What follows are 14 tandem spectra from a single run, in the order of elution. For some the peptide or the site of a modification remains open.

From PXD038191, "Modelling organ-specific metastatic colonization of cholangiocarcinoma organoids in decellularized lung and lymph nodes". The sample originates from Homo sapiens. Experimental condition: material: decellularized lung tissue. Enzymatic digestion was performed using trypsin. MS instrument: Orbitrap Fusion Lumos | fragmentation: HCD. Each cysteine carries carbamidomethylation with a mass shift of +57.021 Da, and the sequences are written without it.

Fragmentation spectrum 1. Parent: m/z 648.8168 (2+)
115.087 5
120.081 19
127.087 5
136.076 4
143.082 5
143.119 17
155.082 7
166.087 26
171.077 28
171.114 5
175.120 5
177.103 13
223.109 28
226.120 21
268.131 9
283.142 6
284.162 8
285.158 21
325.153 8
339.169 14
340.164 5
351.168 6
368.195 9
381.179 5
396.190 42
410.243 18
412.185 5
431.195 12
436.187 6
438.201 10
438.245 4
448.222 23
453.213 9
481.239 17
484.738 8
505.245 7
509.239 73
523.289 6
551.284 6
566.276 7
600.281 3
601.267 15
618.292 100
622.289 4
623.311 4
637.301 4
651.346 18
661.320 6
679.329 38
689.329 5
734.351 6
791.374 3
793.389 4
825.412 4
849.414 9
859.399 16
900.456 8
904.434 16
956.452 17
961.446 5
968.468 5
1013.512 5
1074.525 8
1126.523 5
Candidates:
1. GLP[Oxidation]GPP[Oxidation]GP[Oxidation]QGESR (prob. 0.40)
Fragment annotation: 143.119: a2; 171.114: b2; 175.120: y1; 284.162: b3; 410.243: a5; 431.195: y4-NH3; 438.245: b5; 448.222: y4; 523.289: a6; 551.284: b6; 689.329: y6; 849.414: b9; 859.399: y8; 956.452: y9; 1126.523: y11

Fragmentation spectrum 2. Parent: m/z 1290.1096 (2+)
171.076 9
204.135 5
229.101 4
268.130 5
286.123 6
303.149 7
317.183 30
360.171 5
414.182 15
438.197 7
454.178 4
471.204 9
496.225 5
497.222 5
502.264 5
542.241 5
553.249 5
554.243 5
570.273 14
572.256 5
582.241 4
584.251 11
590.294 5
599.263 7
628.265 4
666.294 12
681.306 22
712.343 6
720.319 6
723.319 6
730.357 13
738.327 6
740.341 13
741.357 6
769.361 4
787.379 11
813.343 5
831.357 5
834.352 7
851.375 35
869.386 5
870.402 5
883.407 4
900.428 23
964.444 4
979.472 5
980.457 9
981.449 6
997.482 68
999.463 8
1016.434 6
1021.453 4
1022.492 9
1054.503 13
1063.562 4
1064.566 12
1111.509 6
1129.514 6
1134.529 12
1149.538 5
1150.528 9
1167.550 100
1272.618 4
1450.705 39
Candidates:
1. MGATGPMGQQGIP[Oxidation]GIP[Oxidation]GPP[Oxidation]GPMGQP[Oxidation]GK (prob. 0.40)
Fragment annotation: 171.076: internal P[Oxidation]G; 204.135: y2; 229.101: internal PM; 268.130: internal P[Oxidation]GP; 286.123: internal GPM; 317.183: y3; 414.182: internal PMGQ; 438.197: internal P[Oxidation]GPP[Oxidation]G; 496.225: internal PP[Oxidation]GPM; 497.222: b6-H2O; 502.264: y5; 542.241: internal PMGQQ; 553.249: internal PP[Oxidation]GPMG; 584.251: internal P[Oxidation]GPMGQ; 599.263: internal PMGQQG; 628.265: b7-H2O; 730.357: y7; 787.379: y8; 813.343: b9-H2O; 831.357: b9; 883.407: y9-NH3; 900.428: y9; 980.457: y10-NH3; 997.482: y10; 1016.434: b11; 1054.503: y11; 1111.509: b12-H2O; 1129.514: b12; 1150.528: y12-NH3; 1167.550: y12; 1450.705: y15

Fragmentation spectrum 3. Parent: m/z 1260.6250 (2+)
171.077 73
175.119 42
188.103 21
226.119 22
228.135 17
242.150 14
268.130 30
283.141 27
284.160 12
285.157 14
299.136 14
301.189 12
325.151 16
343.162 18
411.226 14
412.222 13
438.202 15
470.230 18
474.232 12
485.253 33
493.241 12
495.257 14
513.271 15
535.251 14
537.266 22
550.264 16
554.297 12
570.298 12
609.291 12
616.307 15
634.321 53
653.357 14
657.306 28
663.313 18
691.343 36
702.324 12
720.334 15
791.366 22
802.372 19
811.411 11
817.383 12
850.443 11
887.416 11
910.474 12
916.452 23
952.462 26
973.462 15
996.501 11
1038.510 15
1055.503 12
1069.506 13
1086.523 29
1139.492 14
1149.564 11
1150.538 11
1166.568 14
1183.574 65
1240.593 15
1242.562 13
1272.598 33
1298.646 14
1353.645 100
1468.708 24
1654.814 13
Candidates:
1. GDIGIGIAGENGLP[Oxidation]GPP[Oxidation]GPQGPP[Oxidation]GYGK (prob. 0.40)
Fragment annotation: 228.135: internal GIG; 242.150: internal GIA; 268.130: b3-H2O; 283.141: internal GPQ; 284.160: internal GLP[Oxidation]; 285.157: internal NGL; 325.151: b4-H2O; 343.162: b4; 493.241: internal PP[Oxidation]GPQ; 495.257: b6-H2O; 513.271: b6; 535.251: internal P[Oxidation]GPP[Oxidation]GP; 537.266: y5; 550.264: internal PP[Oxidation]GPQG; 634.321: y6; 691.343: y7; 802.372: y8-NH3; 916.452: y9; 1069.506: y11-NH3; 1086.523: y11; 1183.574: y12; 1240.593: y13; 1353.645: y14

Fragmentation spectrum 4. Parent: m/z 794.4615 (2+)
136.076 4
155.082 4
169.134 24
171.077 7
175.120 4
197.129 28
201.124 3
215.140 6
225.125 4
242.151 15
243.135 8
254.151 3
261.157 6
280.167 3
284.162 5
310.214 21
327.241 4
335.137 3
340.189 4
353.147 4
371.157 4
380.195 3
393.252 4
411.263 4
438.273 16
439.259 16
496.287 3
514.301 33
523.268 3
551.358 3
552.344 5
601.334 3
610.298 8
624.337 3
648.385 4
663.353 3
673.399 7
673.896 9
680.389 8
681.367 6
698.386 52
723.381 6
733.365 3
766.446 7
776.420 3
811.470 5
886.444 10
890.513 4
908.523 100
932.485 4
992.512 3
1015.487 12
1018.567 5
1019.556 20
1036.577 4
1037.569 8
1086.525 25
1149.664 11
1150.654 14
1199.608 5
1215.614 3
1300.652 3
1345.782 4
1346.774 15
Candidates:
1. LQ[Deamidated]PVLQPLPSPGVGGK (prob. 0.50)
2. LQPVLQ[Deamidated]PLPSPGVGGK (prob. 0.35)
Fragment annotation for the leading candidate: 155.082: internal PG; 169.134: internal PV-CO; 197.129: internal PV; 215.140: a2; 225.125: b2-H2O; 242.151: internal LQ; 243.135: b2; 254.151: internal PGV; 261.157: y3; 310.214: internal PVL; 340.189: b3; 411.263: a4; 438.273: internal PVLQ; 439.259: b4; 514.301: y6; 552.344: b5; 601.334: y7; 673.399: y14++; 673.896: y14++ isotope; 681.367: y8-NH3; 698.386: y8; 811.470: y9; 890.513: y10-H2O; 908.523: y10; 1018.567: y11-H2O; 1019.556: y11-NH3; 1036.577: y11; 1149.664: y12; 1345.782: y14

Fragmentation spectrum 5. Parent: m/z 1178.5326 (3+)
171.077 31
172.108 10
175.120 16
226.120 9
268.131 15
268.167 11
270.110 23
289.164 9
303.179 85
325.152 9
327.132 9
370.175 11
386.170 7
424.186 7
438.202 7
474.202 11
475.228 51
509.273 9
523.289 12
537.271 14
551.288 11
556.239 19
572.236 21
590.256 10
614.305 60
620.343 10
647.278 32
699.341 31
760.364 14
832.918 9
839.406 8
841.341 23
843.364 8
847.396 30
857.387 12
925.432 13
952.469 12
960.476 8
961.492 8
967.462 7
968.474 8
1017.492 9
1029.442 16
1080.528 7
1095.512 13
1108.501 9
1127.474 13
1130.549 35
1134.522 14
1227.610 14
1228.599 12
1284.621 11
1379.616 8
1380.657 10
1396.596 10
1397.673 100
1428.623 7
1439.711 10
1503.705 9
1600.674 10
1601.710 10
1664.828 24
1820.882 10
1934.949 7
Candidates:
1. GDPGFP[Oxidation]GAQGEP[Oxidation]GSQGEPGDPGLP[Oxidation]GPP[Oxidation]GLSIGDGDQR (prob. 0.70)
Fragment annotation: 171.077: internal P[Oxidation]G; 175.120: y1; 268.131: internal P[Oxidation]GP; 268.167: internal PGL; 270.110: b3; 303.179: y2; 325.152: internal GPP[Oxidation]G; 327.132: b4; 370.175: internal P[Oxidation]GAQ; 386.170: internal AQGE; 424.186: internal PGDPG; 438.202: internal P[Oxidation]GPP[Oxidation]G; 474.202: b5; 475.228: y4; 537.271: internal PGDPGL; 551.288: internal P[Oxidation]GPP[Oxidation]GL; 556.239: internal P[Oxidation]GAQGE; 572.236: internal P[Oxidation]GSQGE; 590.256: y5; 614.305: y12++; 647.278: y6; 699.341: y14++; 760.364: y7; 832.918: y17++; 843.364: b9; 847.396: y8; 960.476: y9; 967.462: y20++; 1017.492: y10; 1029.442: b11; 1130.549: y11; 1227.610: y12; 1284.621: y13; 1380.657: y14-NH3; 1396.596: b15-H2O; 1397.673: y14; 1600.674: b17; 1664.828: y17

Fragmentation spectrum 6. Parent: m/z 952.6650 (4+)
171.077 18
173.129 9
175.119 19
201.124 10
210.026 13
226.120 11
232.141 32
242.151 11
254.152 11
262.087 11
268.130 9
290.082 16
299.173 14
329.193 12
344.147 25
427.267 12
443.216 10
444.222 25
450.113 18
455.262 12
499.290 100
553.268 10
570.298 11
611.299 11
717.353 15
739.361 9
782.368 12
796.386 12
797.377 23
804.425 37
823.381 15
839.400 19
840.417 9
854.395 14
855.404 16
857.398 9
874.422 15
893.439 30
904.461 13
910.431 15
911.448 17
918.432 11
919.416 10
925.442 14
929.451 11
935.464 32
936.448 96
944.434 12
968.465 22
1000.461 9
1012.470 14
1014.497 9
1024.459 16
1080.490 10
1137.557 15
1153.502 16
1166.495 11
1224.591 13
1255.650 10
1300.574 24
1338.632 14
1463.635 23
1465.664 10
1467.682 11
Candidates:
1. CECPPGHQLSPNISACIDIN[Deamidated]ECELSAHLCPN[Deamidated]GR (prob. 0.60)
2. CECPPGHQLSPN[Deamidated]ISACIDINECELSAHLCPN[Deamidated]GR (prob. 0.20)
Fragment annotation for the leading candidate: 175.119: y1; 232.141: y2; 262.087: a2; 290.082: b2; 444.222: y4; 450.113: b3; 854.395: y7; 855.404: y7 isotope; 925.442: y8; 1012.470: y9

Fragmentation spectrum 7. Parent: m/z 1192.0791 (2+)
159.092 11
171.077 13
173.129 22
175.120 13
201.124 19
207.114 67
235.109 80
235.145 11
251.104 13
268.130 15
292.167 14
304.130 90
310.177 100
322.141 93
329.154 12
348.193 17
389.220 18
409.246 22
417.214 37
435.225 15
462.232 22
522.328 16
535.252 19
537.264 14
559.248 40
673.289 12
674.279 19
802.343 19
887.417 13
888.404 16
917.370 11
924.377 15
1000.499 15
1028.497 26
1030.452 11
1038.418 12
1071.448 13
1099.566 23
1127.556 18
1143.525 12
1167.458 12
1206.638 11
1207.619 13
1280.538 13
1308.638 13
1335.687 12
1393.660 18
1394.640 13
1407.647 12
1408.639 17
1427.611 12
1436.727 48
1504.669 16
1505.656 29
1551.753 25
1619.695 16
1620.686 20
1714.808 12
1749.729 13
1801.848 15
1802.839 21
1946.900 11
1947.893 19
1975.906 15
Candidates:
1. AYSLFSYN[Deamidated]TQGRDN[Deamidated]ELLVYK (prob. 0.75)
2. AYSLFSYN[Deamidated]TQ[Deamidated]GRDNELLVYK (prob. 0.20)
Fragment annotation for the leading candidate: 173.129: internal SL-CO; 201.124: internal SL; 207.114: a2; 235.109: b2; 251.104: internal YS; 292.167: y2-H2O; 304.130: b3-H2O; 310.177: y2; 322.141: b3; 329.154: internal GRD; 348.193: internal SLF; 409.246: y3; 417.214: b4-H2O; 435.225: b4; 522.328: y4; 1028.497: b18-H2O++; 1030.452: b9-H2O; 1207.619: y10; 1335.687: y11; 1436.727: y12; 1504.669: b13; 1551.753: y13; 1619.695: b14; 1620.686: b14 isotope; 1714.808: y14; 1801.848: y15; 1802.839: y15 isotope

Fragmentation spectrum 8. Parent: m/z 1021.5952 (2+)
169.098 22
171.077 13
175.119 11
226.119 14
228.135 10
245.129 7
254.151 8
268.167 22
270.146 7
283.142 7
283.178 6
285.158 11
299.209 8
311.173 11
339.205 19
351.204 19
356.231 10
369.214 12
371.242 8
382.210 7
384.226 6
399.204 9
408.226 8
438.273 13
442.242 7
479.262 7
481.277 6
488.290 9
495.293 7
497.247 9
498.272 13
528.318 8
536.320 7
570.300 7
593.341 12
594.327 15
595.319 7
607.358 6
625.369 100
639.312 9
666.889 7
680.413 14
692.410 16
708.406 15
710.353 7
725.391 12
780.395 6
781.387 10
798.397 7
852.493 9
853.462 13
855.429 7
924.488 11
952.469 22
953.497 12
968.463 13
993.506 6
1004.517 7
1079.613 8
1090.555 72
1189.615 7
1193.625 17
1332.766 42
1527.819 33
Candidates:
1. GLGVGGLGVPGVGGLGGIPPAAAAK (prob. 0.90)
Precursor mass error: +3.6 ppm | Share of listed intensity explained: 36% | Residues the ladder does not order: G1-G3, V4-G5, G6-V9, P10-V12, G13-L15, G16-I18, P20-K25
Fragment annotation: 228.135: b3; 254.151: internal GVP; 268.167: internal GIP; 285.158: internal GGLG; 311.173: internal GVPG; 356.231: a5; 382.210: internal PAAAA; 384.226: b5; 408.226: internal PPAAA; 479.262: internal PPAAAA; 481.277: internal PGVGGL; 528.318: y6; 536.320: b7-H2O; 593.341: b8-H2O; 625.369: y7; 666.889: y16++; 692.410: b9-H2O; 852.493: y10; 1079.613: y13; 1332.766: y16

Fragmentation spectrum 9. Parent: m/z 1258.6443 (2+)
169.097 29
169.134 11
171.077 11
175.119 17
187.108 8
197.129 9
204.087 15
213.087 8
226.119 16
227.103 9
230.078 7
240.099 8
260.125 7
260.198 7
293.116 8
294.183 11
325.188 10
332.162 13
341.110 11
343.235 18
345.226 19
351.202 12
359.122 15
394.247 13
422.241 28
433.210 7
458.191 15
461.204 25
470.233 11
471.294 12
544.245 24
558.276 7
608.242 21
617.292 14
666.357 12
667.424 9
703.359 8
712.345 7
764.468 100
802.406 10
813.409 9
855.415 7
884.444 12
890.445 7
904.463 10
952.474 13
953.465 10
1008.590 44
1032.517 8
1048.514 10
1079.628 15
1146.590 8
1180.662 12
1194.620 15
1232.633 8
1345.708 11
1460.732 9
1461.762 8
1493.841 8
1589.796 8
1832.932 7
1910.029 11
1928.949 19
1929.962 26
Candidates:
1. ENDVIISINGQSVVSAN[Deamidated]DVSDVIK (prob. 0.70)
Fragment annotation: 260.198: y2; 341.110: b3-H2O; 359.122: b3; 458.191: b4; 666.357: b6-H2O; 890.445: y8; 1048.514: y10; 1461.762: y14; 1832.932: y18

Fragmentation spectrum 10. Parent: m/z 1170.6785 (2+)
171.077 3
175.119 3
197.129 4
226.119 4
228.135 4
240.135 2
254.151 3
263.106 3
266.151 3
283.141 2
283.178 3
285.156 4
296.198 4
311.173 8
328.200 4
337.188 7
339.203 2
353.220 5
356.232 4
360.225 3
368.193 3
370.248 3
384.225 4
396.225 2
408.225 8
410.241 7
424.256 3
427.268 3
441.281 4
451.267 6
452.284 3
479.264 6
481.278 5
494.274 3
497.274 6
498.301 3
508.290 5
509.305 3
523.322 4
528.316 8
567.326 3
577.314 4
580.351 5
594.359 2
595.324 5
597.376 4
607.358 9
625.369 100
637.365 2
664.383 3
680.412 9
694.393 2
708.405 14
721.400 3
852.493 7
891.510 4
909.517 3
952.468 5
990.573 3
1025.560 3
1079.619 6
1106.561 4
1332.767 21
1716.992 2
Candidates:
1. AGLGGLGVGGLGVPGVGGLGGIPPAAAAK (prob. 0.90)
Precursor mass error: +4.2 ppm | Share of listed intensity explained: 63% | Residues the ladder does not order: A1-V8, G9-L11, P14-V16, G17-P23, P24-A25, A26-K29
Fragment annotation: 197.129: internal VP; 228.135: internal GLG; 240.135: internal PAA; 254.151: internal GVP; 266.151: internal PPA; 285.156: internal GLGG; 311.173: internal GVPG; 337.188: internal PPAA; 353.220: internal VPGV; 360.225: y4; 368.193: internal PGVGG; 408.225: internal PPAAA; 451.267: b6-H2O; 479.264: internal PPAAAA; 481.278: internal PGVGGL; 508.290: b7-H2O; 528.316: y6; 597.376: a8; 607.358: b8-H2O; 625.369: b8; 664.383: b9-H2O; 721.400: b10-H2O; 852.493: b11; 891.510: b12-H2O; 909.517: b12; 990.573: b13-H2O; 1079.619: y13; 1332.767: y16

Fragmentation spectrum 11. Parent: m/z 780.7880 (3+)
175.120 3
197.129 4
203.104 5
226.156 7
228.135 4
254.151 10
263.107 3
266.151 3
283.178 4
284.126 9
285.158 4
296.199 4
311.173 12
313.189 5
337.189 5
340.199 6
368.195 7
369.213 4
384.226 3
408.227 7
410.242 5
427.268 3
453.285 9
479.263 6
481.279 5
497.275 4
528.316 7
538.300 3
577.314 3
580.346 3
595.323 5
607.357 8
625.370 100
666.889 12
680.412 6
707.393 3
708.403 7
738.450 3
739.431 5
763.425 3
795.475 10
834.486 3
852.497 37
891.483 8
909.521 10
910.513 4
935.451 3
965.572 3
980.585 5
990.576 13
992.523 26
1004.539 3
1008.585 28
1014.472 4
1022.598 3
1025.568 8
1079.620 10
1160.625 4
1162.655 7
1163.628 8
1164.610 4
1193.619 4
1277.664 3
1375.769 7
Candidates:
1. AGLGGLGVGGLGVPGVGGLGGIPPAAAAK (prob. 0.90)
Precursor mass error: +4.1 ppm | Share of listed intensity explained: 64% | Residues the ladder does not order: A1-V8, G9-L11, P14-G15, L19-G20, P24-K29
Fragment annotation: 197.129: internal VP; 228.135: internal GLG; 254.151: internal GVP; 266.151: internal PPA; 285.158: internal GLGG; 311.173: internal GVPG; 313.189: y7++; 337.189: internal PPAA; 368.195: internal PGVGG; 408.227: internal PPAAA; 479.263: internal PPAAAA; 481.279: internal PGVGGL; 528.316: y6; 607.357: b8-H2O; 625.370: b8; 666.889: y16++; 738.450: y8; 795.475: y9; 834.486: b11-H2O; 852.497: b11; 909.521: b12; 965.572: y11; 980.585: a13; 990.576: b13-H2O; 1008.585: b13; 1022.598: y12; 1079.620: y13; 1162.655: b15; 1375.769: b18

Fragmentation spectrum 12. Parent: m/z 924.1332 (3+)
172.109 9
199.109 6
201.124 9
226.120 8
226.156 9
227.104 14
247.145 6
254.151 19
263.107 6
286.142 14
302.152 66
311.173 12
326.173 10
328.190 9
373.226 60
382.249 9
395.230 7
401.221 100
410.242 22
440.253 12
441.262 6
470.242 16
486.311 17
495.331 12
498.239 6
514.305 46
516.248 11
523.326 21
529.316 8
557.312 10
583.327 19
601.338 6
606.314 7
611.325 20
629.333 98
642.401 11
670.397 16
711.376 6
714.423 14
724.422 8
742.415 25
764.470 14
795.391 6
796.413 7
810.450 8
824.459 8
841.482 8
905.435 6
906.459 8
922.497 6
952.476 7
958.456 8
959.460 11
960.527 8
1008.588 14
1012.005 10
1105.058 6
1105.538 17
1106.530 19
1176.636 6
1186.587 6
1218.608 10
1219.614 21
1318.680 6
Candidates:
1. GIDIYSVGIGDVDDQQLIQITGTAEK plus a sodium ion in place of a proton (+21.982 Da), site not determined (prob. 0.40)
Fragment annotation: 286.142: b3; 601.338: y11++; 606.314: y6; 960.527: y9; 1012.005: y19++; 1105.058: y21++; 1186.587: y22++

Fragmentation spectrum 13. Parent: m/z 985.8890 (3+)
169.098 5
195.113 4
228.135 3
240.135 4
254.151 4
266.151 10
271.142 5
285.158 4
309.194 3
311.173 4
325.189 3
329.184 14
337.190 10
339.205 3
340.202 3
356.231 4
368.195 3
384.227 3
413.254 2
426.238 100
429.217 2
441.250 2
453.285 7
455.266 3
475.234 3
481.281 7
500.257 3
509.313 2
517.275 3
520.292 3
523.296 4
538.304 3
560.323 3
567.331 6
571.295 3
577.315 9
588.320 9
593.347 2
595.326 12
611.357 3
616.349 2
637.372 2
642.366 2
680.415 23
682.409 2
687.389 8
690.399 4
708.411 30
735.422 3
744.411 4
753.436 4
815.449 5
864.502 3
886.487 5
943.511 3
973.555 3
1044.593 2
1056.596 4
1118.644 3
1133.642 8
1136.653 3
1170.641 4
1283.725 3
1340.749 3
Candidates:
1. AAQFGLVGAAGLGGLGVGGLGVPGVGGLGGIPPAAA (prob. 0.90)
Precursor mass error: +3.7 ppm | Share of listed intensity explained: 59% | Residues the ladder does not order: A1-Q3, F4-G5, V17-V22, P23-I31, P33-A36
Fragment annotation: 169.098: internal PA; 195.113: internal PP; 228.135: internal VGA; 240.135: internal PAA; 254.151: internal GVP; 266.151: internal PPA; 271.142: b3; 285.158: internal GLGG; 311.173: y4-H2O; 325.189: internal GGIP; 329.184: y4; 337.190: internal PPAA; 368.195: internal PGVGG; 426.238: y5; 475.234: b5; 481.281: internal PGVGGL; 560.323: a6; 571.295: b6-NH3; 588.320: b6; 687.389: b7; 744.411: b8; 815.449: b9; 886.487: b10; 943.511: b11; 1056.596: b12; 1133.642: y14; 1170.641: b14; 1283.725: b15; 1340.749: b16

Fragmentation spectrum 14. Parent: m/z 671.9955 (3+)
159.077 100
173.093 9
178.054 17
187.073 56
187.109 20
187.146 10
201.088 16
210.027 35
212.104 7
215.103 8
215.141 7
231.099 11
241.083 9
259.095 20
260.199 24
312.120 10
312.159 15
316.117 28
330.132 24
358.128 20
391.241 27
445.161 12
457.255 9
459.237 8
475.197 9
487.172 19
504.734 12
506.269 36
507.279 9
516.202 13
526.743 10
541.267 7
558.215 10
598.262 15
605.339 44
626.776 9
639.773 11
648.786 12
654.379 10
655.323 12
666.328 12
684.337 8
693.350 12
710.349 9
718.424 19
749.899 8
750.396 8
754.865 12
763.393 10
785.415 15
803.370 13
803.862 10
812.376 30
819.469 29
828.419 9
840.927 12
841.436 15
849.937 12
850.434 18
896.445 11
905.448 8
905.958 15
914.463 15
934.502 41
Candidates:
1. DAEEAISQTIDTIVDMIK and a sodium ion in place of a proton (+21.982 Da), position not fixed by the fragments (prob. 0.90)
Fragment annotation: 159.077: a2; 173.093: internal AE-CO; 187.073: b2; 187.109: internal VD-CO; 187.146: internal TI-CO; 201.088: internal AE; 215.103: internal VD; 215.141: internal TI; 231.099: internal EE-CO; 241.083: internal EE-H2O; 259.095: internal EE; 260.199: y2; 312.120: internal AEE-H2O; 316.117: b3; 330.132: internal AEE; 391.241: y3; 445.161: b4; 506.269: y4; 516.202: b5; 605.339: y5; 666.328: p-NH3+++; 693.350: y12++; 718.424: y6; 749.899: y13++; 750.396: y13++ isotope; 785.415: y14++; 819.469: y7; 840.927: y15-H2O++; 841.436: y15-NH3++; 849.937: y15++; 850.434: y15++ isotope; 905.448: y16-H2O++; 905.958: y16-NH3++; 914.463: y16++